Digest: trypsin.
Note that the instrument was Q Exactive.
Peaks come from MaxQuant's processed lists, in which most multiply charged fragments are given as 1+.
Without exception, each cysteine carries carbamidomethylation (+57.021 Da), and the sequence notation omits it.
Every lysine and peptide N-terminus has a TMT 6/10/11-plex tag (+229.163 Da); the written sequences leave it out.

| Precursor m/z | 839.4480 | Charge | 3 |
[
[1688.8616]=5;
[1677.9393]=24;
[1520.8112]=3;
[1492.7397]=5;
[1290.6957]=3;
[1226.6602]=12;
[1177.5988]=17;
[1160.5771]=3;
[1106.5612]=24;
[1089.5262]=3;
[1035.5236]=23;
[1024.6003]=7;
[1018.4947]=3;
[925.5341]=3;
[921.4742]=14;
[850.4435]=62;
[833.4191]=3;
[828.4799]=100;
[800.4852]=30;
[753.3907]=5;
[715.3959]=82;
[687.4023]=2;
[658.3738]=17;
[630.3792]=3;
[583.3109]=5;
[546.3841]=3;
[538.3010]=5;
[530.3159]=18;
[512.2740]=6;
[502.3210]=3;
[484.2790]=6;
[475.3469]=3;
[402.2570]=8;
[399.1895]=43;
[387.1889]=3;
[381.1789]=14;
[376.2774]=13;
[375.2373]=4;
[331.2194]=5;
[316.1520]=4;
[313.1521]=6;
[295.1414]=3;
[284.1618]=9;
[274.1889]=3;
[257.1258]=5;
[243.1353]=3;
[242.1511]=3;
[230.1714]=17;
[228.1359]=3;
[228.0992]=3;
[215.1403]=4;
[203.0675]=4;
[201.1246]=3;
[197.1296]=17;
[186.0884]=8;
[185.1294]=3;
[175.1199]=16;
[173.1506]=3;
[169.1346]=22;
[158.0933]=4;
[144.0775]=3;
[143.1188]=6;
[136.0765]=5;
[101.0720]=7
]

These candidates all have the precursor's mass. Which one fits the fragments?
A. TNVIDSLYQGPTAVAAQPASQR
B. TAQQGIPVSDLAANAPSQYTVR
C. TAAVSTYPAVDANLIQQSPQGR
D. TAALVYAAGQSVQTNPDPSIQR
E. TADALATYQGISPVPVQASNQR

B fits best. The counts of b and y ions that match are 2 for A, 22 for B, 3 for C, 3 for D and 3 for E.

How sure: high, 99%
Fragment annotation: [(101.07, "immonium Q"), (136.08, "immonium Y"), (158.09, "y1-NH3+"), (169.13, "internal PV-CO"), (175.12, "y1+"), (185.13, "internal LA"), (186.09, "internal QG"), (197.13, "internal PV"), (201.12, "internal TV"), (203.07, "internal SD"), (230.17, "whole tag"), (257.13, "internal QQ"), (274.19, "y2+"), (284.16, "internal PVS"), (295.14, "internal PSQ-H2O"), (313.15, "internal PSQ"), (316.15, "internal SDL"), (331.22, "b1+"), (375.24, "y3+"), (387.19, "internal SDLA"), (399.19, "internal PVSD"), (402.26, "b2+"), (502.32, "a3+"), (512.27, "internal PVSDL"), (530.32, "b3+"), (538.30, "y4+"), (583.31, "internal PVSDLA"), (630.38, "a4+"), (658.37, "b4+"), (687.40, "a5+"), (715.40, "b5+"), (753.39, "y6+"), (800.49, "a6+"), (828.48, "b6+"), (833.42, "y7-NH3+"), (850.44, "y7+"), (921.47, "y8+"), (925.53, "b7+"), (1018.49, "y9-NH3+"), (1024.60, "b8+"), (1035.52, "y9+"), (1089.53, "y10-NH3+"), (1106.56, "y10+"), (1160.58, "y11-NH3+"), (1177.60, "y11+"), (1226.66, "b10+"), (1290.70, "y12+"), (1492.74, "y14+"), (1688.86, "y16+")]